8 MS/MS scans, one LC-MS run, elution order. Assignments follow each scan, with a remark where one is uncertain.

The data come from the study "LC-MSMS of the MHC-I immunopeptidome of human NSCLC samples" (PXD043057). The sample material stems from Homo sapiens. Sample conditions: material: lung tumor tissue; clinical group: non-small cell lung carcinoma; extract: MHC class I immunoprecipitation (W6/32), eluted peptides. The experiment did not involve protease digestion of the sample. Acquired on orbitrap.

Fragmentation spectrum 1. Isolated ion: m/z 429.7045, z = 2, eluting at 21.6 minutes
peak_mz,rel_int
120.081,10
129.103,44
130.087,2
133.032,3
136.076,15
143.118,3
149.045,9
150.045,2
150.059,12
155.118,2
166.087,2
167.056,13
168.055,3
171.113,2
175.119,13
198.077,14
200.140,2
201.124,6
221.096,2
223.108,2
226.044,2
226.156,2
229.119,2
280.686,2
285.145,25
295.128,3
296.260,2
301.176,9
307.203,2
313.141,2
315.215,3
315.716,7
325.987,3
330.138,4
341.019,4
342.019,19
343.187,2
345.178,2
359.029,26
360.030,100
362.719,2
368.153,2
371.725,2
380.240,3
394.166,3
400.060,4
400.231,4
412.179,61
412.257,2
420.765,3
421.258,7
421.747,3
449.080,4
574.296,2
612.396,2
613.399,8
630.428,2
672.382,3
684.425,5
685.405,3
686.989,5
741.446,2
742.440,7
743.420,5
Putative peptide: no reliable match
Measured neutral mass: 857.394 Da

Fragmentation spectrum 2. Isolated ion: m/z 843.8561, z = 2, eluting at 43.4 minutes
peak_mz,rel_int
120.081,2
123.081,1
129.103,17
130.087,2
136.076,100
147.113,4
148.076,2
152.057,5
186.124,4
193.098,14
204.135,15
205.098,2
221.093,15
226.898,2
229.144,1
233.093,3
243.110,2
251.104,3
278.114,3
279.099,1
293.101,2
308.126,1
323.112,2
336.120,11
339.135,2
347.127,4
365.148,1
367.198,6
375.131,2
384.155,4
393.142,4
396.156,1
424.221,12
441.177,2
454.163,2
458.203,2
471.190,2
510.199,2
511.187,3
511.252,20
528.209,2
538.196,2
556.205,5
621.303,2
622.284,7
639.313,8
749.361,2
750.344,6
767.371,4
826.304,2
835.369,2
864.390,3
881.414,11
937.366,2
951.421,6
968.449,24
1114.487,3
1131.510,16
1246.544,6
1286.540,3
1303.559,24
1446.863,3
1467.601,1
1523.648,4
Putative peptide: YGYGDYSNQQSGYGK [99%]
Modifications: none; Precursor error: +1.1 ppm; Share of listed intensity explained: 89%; Organism: Homo sapiens; Measured neutral mass: 1685.698 Da; Order not shown by the fragments: none
Peak labels: Imm-Y = 136.076, y12 = 1303.559, y9 = 968.449, y5 = 511.252, y1-H2O = 129.103, y10 = 1131.510, y2 = 204.135, b2 = 221.093, a2 = 193.098, y4 = 424.221, int YGD = 336.120, y8 = 881.414, y6 = 639.313, y6-NH3 = 622.284, y9-NH3 = 951.421, y11 = 1246.544, y7-NH3 = 750.344, y3 = 367.198, b5 = 556.205, y7 = 767.371, int GYGD = 393.142, y14 = 1523.648, y2-H2O = 186.124, y1 = 147.113, b3 = 384.155, y10-NH3 = 1114.487, int YS = 251.104, int YS-H2O = 233.093, y12-NH3 = 1286.540, int GYG = 278.114, y8-NH3 = 864.390, b5-H2O = 538.196, b4 = 441.177, a5 = 528.209, y1-NH3 = 130.087, y6-H2O = 621.303, y7-H2O = 749.361, int SNQQ = 458.203, int NQ = 243.110, int SGY = 308.126, int YSN = 365.148, int DY = 279.099

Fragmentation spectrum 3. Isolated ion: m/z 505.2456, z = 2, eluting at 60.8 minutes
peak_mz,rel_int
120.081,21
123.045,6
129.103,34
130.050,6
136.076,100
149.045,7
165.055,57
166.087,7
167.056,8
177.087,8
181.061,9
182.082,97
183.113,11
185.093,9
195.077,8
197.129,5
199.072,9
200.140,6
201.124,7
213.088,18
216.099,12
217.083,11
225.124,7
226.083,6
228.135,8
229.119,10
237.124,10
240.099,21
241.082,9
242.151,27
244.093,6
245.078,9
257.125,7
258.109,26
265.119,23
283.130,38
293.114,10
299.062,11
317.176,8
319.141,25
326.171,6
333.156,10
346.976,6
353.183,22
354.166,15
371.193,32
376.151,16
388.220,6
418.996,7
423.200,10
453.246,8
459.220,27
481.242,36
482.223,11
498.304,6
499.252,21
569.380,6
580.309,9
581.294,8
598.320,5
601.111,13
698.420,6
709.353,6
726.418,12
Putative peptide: QELQVETY [95%]
Modifications: none; Precursor error: +0.3 ppm; Share of listed intensity explained: 53%; Organism: Homo sapiens; Measured neutral mass: 1008.477 Da; Order not shown by the fragments: Q1-E2
Peak labels: Imm-Y = 136.076, y1 = 182.082, y2 = 283.130, b4-H2O = 481.242, b3 = 371.193, int LQ = 242.151, b2 = 258.109, y2-H2O = 265.119, b3-H2O = 353.183, b2-H2O = 240.099, b4 = 499.252, b3-NH3 = 354.166, b4-NH3 = 482.223, int VE = 229.119, b5-H2O = 580.309, b2-NH3 = 241.082, int QV = 228.135, b5-NH3 = 581.294, int VE-CO = 201.124, int QV-CO = 200.140, b6-H2O = 709.353, b5 = 598.320

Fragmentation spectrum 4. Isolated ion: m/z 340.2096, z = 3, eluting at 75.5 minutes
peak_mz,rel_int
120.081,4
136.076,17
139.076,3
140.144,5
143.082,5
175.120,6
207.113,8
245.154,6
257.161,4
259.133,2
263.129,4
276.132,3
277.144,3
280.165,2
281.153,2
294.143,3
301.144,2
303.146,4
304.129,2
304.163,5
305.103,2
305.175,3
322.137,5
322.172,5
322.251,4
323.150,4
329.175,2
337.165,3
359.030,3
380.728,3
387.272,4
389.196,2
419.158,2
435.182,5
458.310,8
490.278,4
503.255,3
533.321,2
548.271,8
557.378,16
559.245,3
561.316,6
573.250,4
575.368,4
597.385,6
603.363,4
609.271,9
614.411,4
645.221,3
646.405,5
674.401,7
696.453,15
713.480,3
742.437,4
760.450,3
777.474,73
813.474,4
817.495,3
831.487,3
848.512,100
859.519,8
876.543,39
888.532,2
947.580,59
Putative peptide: AVAYRLLGR [95%]
Modifications: none; Precursor error: -1.3 ppm; Share of listed intensity explained: 56%; Organism: Homo sapiens; Measured neutral mass: 1017.607 Da; Order not shown by the fragments: L7-G8
Peak labels: y7 = 848.512, y6 = 777.474, y8 = 947.580, Imm-Y = 136.076, y4 = 458.310, b6 = 674.401, y5-NH3 = 597.385, b5 = 561.316, y1 = 175.120, a6 = 646.405, y5 = 614.411, int VAYR = 490.278, y7-NH3 = 831.487, y6-NH3(2+) = 380.728, y6-NH3 = 760.450, a5 = 533.321

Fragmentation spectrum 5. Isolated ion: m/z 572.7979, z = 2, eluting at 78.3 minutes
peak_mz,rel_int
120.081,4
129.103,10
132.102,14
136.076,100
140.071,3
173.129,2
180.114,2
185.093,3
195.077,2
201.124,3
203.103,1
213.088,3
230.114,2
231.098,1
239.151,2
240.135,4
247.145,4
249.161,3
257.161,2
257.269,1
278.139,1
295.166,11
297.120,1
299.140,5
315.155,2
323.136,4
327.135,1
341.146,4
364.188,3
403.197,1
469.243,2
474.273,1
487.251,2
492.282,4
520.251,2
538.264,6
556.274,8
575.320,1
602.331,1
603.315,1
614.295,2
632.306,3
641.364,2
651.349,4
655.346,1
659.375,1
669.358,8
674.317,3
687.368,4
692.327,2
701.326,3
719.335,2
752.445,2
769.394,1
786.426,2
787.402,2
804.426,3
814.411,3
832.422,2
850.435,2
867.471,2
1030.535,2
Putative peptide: ETQKSIYYI [98%]
Modifications: none; Precursor error: +0.0 ppm; Share of listed intensity explained: 66%; Organism: Homo sapiens; Measured neutral mass: 1143.581 Da; Order not shown by the fragments: E1-T2, Q3-K4, S5-I6
Peak labels: Imm-Y = 136.076, y1 = 132.102, y2 = 295.166, b6-H2O = 669.358, b5-H2O = 556.274, int YY-CO = 299.140, b3-H2O = 341.146, int KSIY = 492.282, b6 = 687.368, int SIY = 364.188, int SI = 201.124, b2-H2O = 213.088, b7-H2O = 832.422, b4 = 487.251, int TQ = 230.114, b4-H2O = 469.243, b7 = 850.435, int SI-CO = 173.129, int QK = 257.161, a2 = 203.103, int YY = 327.135, a6 = 659.375, b2 = 231.098

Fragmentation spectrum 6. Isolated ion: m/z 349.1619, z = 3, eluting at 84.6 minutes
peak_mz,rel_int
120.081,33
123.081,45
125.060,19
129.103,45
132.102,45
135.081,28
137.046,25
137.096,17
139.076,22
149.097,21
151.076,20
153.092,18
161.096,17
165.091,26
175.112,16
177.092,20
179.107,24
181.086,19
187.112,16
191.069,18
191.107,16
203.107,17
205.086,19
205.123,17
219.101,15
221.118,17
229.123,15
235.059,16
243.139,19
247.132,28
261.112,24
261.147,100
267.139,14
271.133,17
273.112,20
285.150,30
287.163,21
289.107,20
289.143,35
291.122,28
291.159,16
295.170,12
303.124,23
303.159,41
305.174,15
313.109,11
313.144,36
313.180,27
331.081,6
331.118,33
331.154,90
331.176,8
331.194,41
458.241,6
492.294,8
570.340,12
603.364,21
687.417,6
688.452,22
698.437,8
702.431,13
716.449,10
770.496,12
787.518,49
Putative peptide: no confident match
Measured neutral mass: 1044.464 Da

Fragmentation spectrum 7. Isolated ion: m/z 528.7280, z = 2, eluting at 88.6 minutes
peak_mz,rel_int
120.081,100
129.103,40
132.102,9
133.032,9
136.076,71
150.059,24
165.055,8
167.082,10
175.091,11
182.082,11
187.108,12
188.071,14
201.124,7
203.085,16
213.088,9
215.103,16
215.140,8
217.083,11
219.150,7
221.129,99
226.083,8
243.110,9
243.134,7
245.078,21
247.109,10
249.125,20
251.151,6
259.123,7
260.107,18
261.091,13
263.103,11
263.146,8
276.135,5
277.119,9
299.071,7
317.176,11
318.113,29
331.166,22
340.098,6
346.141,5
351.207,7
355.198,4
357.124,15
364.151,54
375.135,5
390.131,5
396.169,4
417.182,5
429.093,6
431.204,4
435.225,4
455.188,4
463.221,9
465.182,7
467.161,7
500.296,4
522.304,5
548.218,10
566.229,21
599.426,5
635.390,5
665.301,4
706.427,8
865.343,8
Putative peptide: TFDVCVNQM [95%]
Modifications: none; Precursor error: -0.1 ppm; Share of listed intensity explained: 46%; Organism: Homo sapiens; Measured neutral mass: 1055.441 Da; Order not shown by the fragments: T1-F2, N7-Q8
Peak labels: Imm-F = 120.081, a2 = 221.129, b3 = 364.151, int DVC = 318.113, y1 = 150.059, b5 = 566.229, b2 = 249.125, y2-H2O = 260.107, y2-NH3 = 261.091, b5-H2O = 548.218, b4 = 463.221, int FDVC = 465.182, y3-NH3 = 375.135, b3-H2O = 346.141, int DVCV = 417.182, a4 = 435.225, b6 = 665.301

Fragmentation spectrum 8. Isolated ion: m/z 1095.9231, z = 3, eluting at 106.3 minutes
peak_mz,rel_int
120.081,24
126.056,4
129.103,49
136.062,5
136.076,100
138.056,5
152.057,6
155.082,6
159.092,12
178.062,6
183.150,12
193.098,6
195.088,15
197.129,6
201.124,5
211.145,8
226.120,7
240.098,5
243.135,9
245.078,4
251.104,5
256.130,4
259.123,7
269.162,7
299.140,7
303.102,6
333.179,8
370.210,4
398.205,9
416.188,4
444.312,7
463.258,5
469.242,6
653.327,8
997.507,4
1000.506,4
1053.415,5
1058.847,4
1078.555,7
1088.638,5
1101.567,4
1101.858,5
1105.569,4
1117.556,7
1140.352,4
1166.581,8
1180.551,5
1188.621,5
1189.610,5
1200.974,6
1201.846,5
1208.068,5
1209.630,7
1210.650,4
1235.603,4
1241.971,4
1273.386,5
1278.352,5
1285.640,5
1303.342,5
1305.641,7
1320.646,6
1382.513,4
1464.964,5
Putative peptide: unassigned
Measured neutral mass: 3284.747 Da